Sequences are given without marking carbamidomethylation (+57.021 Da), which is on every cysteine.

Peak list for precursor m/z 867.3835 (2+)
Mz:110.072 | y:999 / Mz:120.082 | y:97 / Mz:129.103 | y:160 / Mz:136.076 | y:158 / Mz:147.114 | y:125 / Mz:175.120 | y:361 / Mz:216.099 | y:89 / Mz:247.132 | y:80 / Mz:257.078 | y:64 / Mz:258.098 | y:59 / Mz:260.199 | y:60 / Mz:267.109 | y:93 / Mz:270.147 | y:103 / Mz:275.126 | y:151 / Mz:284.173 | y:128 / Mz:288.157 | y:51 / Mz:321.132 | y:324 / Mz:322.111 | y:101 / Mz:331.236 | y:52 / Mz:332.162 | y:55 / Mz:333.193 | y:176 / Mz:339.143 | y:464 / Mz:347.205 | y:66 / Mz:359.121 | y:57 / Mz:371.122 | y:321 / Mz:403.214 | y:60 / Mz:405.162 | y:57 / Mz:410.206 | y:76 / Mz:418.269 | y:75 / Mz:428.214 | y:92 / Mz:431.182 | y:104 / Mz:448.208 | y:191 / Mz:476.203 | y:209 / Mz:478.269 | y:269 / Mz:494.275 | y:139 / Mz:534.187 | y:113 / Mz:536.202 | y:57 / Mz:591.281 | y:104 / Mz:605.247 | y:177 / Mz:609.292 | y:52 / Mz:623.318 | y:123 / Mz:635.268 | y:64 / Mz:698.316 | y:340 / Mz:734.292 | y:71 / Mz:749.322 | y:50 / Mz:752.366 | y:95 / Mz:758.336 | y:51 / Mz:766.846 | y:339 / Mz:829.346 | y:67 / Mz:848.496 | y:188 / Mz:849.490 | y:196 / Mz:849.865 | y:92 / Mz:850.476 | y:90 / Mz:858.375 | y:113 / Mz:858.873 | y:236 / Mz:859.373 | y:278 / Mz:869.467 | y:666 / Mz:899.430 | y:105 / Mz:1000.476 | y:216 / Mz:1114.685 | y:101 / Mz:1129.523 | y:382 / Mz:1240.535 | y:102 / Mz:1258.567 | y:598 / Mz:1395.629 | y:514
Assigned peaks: imm H (110.072); y10 (1258.567); y11 (1395.629); b3 (339.143); y9 (1129.523); y1 (175.120); y11++ (698.316); y12++ (766.846); b3-H2O (321.132); parent-NH3++ 13C (859.373); parent-NH3++ (858.873); y8 (1000.476); b4 (476.203); a4 (448.208); b5 (605.247); int HH (275.126); y4 (494.275); y5 (623.318); parent-H2O++ (858.375); y7 (899.430); imm F (120.082); y6 (752.366); int HE (267.109); int HH-CO (247.132); b6 (734.292); y3 (347.205); y12-NH3++ (758.336)
Candidate sequences: {"SNHHEETFEEFTAR": 0.99}
Modified residues: none
Chemical formula: C74H104N22O27
Theoretical neutral mass: 1732.7441 Da
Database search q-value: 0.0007
Organism: Candida albicans
Specificity: one end was not made by the enzyme
Order taken from the database: S1-N2, T12-A13

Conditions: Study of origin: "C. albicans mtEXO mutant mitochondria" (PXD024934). The sample derives from Candida albicans. Sample conditions: material: isolated mitochondria; extract: FASP trypsin digest. The peptides result from digestion with trypsin. Fragmentation was carried out by HCD, with LTQ Orbitrap Elite as the instrument.